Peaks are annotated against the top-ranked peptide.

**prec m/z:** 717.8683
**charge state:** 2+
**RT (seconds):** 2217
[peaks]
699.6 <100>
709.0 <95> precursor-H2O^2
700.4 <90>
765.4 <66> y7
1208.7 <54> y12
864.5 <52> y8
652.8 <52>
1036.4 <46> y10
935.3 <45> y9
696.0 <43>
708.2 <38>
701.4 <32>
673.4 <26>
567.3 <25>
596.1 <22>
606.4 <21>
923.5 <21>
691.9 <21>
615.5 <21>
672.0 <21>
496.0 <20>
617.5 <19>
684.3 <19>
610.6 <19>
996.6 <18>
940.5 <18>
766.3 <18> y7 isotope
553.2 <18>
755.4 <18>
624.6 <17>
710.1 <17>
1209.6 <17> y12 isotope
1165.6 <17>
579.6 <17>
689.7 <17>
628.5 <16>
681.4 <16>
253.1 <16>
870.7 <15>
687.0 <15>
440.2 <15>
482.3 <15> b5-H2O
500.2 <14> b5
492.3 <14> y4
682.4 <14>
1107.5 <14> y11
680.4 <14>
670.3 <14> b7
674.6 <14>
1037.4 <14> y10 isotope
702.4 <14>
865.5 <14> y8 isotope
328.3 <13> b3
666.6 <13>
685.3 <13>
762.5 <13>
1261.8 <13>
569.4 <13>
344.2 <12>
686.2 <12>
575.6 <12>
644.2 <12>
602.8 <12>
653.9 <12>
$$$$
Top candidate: LITATAVDASTEDK (prob. 0.99)
Mods: none
Calculated monoisotopic mass: 1433.7250 Da
Error: -2.0 ppm
Matched intensity: 32%
Neutral mass: 1433.722 Da
Residues the ladder does not order: D8-S10, T11-K14

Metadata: Protein cleavage by trypsin. Precursors were fragmented using CID; instrument: LTQ Orbitrap Velos. Fragment masses are of low resolution, good to about 0.5 m/z.